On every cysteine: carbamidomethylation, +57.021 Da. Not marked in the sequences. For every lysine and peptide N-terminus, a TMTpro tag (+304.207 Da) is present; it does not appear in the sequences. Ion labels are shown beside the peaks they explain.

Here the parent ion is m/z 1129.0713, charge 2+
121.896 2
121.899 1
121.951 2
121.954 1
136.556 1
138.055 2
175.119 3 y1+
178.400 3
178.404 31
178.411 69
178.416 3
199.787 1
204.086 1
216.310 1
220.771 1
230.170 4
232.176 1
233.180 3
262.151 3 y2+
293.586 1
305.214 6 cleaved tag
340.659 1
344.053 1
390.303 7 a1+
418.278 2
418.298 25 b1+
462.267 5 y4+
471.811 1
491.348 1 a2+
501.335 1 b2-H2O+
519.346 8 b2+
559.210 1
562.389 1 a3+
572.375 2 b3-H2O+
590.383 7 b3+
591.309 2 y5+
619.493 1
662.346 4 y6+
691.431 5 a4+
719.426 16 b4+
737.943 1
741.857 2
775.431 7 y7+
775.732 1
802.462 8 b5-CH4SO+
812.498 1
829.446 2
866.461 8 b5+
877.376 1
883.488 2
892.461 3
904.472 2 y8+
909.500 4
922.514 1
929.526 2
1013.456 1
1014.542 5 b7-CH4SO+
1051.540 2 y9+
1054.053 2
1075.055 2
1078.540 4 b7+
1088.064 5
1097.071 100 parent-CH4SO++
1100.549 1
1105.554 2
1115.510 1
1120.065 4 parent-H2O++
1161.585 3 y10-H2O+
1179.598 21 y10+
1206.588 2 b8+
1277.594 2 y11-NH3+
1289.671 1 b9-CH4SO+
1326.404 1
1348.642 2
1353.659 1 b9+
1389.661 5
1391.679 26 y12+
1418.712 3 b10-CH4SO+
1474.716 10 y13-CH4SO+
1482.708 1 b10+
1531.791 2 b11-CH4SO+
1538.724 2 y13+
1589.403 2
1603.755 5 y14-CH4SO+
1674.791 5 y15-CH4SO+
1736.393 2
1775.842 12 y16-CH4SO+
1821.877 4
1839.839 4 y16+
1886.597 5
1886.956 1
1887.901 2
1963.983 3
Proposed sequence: LTAEM(ox)PDQFEIAETVSR (confidence 99%)
Modifications: oxidation on M5
Elemental formula: C91[13C]7H158N22[15N]2O34S
Calculated monoisotopic mass: 2256.1269 Da
Error: +0.5 ppm
Explained intensity: 62%
Residues whose order the peaks leave open: P6-D7, T14-V15

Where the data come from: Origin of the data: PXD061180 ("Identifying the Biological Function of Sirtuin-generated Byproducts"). organism=Homo sapiens. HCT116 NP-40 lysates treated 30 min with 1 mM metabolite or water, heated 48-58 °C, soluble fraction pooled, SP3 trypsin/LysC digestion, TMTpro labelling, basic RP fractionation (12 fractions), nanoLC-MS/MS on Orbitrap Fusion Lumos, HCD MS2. The sample: strain: HCT116; material: cell lysate; extract: soluble fraction after 48-58 °C heat gradient; multiplexed treatments: water control, O-acetyl-ADP-ribose, ADP-ribose, nicotinamide, NAD, AMP (1 mM each). For digestion, trypsin was used. Fragment spectra were generated by HCD and measured on Orbitrap Fusion Lumos.